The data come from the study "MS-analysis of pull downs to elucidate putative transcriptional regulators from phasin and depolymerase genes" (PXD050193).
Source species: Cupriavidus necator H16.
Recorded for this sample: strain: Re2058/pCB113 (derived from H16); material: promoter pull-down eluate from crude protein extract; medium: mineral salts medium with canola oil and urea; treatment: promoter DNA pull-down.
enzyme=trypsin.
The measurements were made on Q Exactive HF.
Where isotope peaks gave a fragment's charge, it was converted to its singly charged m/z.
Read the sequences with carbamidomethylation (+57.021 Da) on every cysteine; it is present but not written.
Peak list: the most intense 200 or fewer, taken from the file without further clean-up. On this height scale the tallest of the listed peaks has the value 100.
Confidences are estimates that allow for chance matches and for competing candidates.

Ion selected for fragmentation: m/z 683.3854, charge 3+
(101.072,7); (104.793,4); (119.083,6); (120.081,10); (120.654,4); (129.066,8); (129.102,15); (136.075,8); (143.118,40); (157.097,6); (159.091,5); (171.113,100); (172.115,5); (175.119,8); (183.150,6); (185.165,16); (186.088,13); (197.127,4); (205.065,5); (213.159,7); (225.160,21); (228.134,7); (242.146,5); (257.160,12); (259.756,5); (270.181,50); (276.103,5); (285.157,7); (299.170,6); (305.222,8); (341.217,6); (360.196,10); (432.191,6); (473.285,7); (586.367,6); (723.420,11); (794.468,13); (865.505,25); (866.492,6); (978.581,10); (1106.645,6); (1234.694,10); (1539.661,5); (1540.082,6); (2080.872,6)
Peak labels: y1 +R = 175.119, y3 +NA = 360.196, y4 +I = 473.285, y5 +L = 586.367, y6 +H = 723.420, y7 +A = 794.468, y8 +A = 865.505, y9 +I = 978.581, y10 +Q = 1106.645, y12 +GA = 1234.694, b2 +VA = 171.113, b3 +V = 270.181, a2 = 143.118, GA internal = 129.066, GV-CO internal = 129.102, GV internal = 157.097, VL-CO internal = 185.165, NA internal = 186.088, M[Oxidation]G internal = 205.065, VL internal = 213.159, IN internal = 228.134, M[Oxidation]GA internal = 276.103, GAGV internal = 285.157, INA internal = 299.170, LIN internal = 341.217, Imm-Q = 101.072, b2 M+1 = 172.115
Sequences that fit:
1) VAVLGAGVM[Oxidation]GAQIAAHLINAR 99%
Molecular formula: C89H154N28O25S
Monoisotopic mass: 2047.1361 Da
Precursor error: -0.8 ppm
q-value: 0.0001
Protein: 3-hydroxyacyl-CoA dehydrogenase/enoyl-CoA hydratase family protein (H16_A0461, Q0KEG0)
Position in protein: 9-29
Protein's organism: Cupriavidus necator
Measured neutral mass: 2047.134 Da
Stretches of unproven order: V1-A2, L4-M9, G10-A11, N19-A20